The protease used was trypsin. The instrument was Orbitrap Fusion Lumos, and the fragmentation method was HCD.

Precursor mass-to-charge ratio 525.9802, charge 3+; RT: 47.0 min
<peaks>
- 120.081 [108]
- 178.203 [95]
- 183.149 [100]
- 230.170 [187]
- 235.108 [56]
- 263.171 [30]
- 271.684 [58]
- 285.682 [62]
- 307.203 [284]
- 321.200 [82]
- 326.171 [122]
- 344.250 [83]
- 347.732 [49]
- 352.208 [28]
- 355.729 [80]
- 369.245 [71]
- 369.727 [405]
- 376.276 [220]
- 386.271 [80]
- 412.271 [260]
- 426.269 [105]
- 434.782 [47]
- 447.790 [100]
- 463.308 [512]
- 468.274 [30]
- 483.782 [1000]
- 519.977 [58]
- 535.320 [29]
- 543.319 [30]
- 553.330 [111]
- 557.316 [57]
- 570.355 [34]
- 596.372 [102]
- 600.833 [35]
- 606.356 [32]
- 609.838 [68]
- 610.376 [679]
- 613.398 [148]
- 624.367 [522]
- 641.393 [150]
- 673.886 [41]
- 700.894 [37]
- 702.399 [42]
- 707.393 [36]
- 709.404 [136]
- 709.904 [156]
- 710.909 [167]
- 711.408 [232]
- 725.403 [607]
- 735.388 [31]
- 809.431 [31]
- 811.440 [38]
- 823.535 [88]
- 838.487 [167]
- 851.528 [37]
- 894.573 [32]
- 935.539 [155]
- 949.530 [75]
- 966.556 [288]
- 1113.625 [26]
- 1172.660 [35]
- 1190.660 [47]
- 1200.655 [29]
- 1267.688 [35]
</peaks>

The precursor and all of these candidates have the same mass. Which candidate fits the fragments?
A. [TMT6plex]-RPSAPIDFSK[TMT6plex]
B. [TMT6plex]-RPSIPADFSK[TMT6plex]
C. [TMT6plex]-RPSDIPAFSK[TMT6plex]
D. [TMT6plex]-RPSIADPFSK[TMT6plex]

A
b and y ion matches: 22 for A, 16 for B, 13 for C and 13 for D.

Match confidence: confident, 99%
Peak assignments:
483.782 → b7^2
610.376 → y3
725.403 → y4
624.367 → b4-NH3
463.308 → y2
369.727 → b5^2
966.556 → b7
376.276 → y1
230.170 → cleaved tag
838.487 → y5
935.539 → y6
641.393 → b4
613.398 → a4
326.171 → internal PID
553.330 → b3-NH3
120.081 → immonium F
426.269 → b6^2
823.535 → a6
321.200 → b4^2
386.271 → b1
949.530 → b7-NH3
285.682 → b3^2
519.977 → p-H2O^3
557.316 → b8^2
235.108 → internal FS
1190.660 → y9
851.528 → b6
707.393 → y4-H2O
1172.660 → y9-H2O
600.833 → b9^2
570.355 → b3
468.274 → y6^2
1200.655 → b9
1113.625 → b8